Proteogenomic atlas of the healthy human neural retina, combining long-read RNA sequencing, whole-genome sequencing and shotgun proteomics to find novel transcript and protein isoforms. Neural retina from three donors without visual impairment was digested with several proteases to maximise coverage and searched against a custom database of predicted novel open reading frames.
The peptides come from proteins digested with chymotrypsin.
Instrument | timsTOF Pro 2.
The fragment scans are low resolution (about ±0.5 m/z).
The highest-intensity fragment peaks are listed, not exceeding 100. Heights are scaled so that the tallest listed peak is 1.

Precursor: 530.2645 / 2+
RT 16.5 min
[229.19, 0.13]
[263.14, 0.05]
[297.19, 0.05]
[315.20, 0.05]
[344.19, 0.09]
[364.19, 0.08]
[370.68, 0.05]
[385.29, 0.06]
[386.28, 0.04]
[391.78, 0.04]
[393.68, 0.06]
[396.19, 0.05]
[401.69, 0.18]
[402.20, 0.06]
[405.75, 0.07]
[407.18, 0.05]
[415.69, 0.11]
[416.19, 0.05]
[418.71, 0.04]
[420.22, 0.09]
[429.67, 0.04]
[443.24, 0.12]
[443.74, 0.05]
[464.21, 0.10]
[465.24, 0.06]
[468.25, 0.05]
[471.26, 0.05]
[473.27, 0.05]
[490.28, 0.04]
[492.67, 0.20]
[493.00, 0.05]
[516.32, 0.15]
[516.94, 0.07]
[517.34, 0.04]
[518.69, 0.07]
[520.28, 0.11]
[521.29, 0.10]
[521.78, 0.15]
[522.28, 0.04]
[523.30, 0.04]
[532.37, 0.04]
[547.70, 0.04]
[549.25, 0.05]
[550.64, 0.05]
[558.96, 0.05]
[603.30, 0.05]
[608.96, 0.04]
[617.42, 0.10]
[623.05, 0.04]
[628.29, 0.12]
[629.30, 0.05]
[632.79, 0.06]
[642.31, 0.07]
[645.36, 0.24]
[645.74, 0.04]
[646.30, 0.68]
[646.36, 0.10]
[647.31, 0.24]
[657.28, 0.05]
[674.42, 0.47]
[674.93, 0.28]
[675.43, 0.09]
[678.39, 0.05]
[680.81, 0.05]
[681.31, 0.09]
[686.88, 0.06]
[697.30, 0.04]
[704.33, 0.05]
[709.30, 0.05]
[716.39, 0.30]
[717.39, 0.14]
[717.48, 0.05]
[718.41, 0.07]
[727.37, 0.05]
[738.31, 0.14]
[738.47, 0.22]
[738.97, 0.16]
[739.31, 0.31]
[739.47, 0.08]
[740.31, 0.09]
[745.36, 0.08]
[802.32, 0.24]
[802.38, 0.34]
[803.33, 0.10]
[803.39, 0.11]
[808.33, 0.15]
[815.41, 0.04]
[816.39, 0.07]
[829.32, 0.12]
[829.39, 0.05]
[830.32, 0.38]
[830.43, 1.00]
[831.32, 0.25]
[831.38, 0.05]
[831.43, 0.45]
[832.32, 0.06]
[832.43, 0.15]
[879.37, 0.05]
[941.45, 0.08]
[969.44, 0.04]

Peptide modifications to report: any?
No.

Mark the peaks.
y2 = 229.19 | y3 = 385.29 | y4 = 516.32 | y5 = 645.36 | y6 = 716.39 | y7 = 830.43 | y7^2 = 415.69 | b3 = 344.19 | y5-NH3 = 628.29 | y8-NH3 = 941.45 | b6-H2O = 657.28 | y5-NH3 13C = 629.30 | y6 13C = 717.39

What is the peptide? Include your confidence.
TQNAEMRPL (0.99)

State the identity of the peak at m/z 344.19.
m/z: 344.19 | Ion: b3 | Description: the first 3 residues (TQN), charge 1+

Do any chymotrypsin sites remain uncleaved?
None.

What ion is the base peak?
The peak at m/z 830.43 comes from y7, that is, the last 7 residues (NAEMRPL), charge 1+.

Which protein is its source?
Proteasome subunit alpha type-6 (PSMA6, P60900), residues 126 to 134.